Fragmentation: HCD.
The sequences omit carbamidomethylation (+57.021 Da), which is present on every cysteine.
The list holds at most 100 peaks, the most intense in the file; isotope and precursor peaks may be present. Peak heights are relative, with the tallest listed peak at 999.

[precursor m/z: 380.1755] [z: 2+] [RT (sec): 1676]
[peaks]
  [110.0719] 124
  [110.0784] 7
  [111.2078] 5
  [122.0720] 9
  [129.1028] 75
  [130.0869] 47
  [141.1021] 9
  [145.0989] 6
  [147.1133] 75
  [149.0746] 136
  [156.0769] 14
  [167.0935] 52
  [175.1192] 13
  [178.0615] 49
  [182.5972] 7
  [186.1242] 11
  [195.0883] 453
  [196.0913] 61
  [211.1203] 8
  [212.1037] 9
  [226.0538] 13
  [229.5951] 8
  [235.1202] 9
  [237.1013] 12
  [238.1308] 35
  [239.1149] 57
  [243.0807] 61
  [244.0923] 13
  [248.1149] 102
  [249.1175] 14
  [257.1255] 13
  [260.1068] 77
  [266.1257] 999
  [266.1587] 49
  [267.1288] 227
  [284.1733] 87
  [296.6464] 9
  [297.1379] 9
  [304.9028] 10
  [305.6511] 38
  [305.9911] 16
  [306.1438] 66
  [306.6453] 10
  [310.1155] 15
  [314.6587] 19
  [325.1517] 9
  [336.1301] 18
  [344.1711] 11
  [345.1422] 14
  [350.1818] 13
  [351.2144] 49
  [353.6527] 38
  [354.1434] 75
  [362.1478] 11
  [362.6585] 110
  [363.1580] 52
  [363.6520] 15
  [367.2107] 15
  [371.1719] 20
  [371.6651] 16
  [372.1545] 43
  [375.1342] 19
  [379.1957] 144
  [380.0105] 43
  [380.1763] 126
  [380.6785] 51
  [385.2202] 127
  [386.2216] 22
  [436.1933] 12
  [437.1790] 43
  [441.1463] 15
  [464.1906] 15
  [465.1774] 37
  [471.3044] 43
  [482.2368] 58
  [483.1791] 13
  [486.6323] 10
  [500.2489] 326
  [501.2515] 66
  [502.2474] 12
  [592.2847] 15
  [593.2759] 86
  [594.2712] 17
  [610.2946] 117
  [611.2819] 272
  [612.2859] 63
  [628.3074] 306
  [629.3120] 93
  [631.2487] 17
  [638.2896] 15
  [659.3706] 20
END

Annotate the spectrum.
y1: 147.1133
y2: 284.1733
y3: 385.2202
y4: 500.2489
y5: 628.3074
y5++: 314.6587
b2: 260.1068
b3: 375.1342
y1-H2O: 129.1028
y1-NH3: 130.0869
y3-H2O: 367.2107
y4-H2O: 482.2368
y5-H2O: 610.2946
y5-NH3: 611.2819
y5-H2O++: 305.6511
y5-NH3++: 306.1438
b2-NH3: 243.0807
precursor-H2O++: 371.1719
precursor-NH3++: 371.6651
precursor++: 380.1763
int DTH-H2O: 336.1301
int QDT: 345.1422
int DTH: 354.1434
immonium H: 110.0719
y5-NH3++ iso1: 306.6453
precursor++ iso1: 380.6785
y3 iso1: 386.2216
y4 iso1: 501.2515
y5-NH3 iso1: 612.2859
y5 iso1: 629.3120

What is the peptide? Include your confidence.
#1 MQDTHK (high, 90%)

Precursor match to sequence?
A theoretical m/z of 380.1763 puts the error at -2.2 ppm.

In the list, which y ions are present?
y1, y2, y3, y4 and y5.

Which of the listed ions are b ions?
b2 and b3.

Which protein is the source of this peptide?
Bifunctional 3'-phosphoadenosine 5'-phosphosulfate synthase 1 (PAPSS1, O43252), residues 432 to 437.